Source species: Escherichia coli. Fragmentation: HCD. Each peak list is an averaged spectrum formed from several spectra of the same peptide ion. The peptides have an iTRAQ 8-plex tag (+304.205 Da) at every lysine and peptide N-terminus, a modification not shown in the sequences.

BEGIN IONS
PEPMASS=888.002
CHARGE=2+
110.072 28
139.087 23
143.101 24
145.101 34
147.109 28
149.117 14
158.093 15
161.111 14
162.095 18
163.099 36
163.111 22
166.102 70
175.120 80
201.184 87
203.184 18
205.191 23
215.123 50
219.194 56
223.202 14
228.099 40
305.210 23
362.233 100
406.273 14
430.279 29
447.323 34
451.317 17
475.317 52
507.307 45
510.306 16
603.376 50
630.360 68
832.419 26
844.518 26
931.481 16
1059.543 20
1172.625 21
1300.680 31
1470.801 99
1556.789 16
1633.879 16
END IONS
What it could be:
1) GIQLQVSDAELAAR, very strong
Mods: only the fixed ones
Chemical formula: C69[13C]7H131N22[15N]O25
Share of listed intensity explained: 42%
Cleavages seen: 9 of 13
Annotated peaks: y1-NH3 = 158.093, y1 = 175.120, cleaved tag = 305.210, b1 = 362.233, y4 = 430.279, a2 = 447.323, b2 = 475.317, b3 = 603.376, y6 = 630.360, y8 = 832.419, b5 = 844.518, y9 = 931.481, y10 = 1059.543, y11 = 1172.625, y12 = 1300.680